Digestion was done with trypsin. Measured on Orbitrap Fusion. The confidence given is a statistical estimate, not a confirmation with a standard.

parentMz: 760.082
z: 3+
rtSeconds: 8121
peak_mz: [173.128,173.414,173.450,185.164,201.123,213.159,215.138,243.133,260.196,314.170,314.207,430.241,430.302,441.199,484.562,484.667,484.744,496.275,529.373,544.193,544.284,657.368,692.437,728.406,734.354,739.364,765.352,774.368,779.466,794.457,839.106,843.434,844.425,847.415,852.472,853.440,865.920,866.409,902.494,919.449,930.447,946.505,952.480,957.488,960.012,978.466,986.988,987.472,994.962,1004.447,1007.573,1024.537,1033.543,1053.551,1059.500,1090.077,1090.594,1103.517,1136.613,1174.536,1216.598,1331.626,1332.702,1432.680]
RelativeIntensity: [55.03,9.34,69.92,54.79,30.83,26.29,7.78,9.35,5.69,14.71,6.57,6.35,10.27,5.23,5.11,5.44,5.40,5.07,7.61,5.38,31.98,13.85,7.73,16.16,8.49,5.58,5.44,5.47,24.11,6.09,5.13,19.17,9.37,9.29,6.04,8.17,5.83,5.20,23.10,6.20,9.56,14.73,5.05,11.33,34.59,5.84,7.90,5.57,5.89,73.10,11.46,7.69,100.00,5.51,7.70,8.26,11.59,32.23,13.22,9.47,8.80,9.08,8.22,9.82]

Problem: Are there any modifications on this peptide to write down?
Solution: The answer is no.

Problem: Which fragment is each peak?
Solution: 260.196 -> y2 +LK, 430.302 -> y4 +GL, 529.373 -> y5 +V, 692.437 -> y6 +Y, 779.466 -> y7 +S, 1007.573 -> y9 +DL, 1136.613 -> y10 +E, 794.457 -> y14(2+), 902.494 -> y16(2+) +TD, 960.012 -> y17(2+) +D, 1033.543 -> y18(2+) +F, 1090.077 -> y19(2+) +L, 213.159 -> b2 +VL, 946.505 -> b8, 1024.537 -> y18-H2O(2+), 185.164 -> a2, 441.199 -> internal PVED

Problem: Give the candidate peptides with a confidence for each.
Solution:
#1 VLFDTDRVPVEDLSYVGLLK | 99%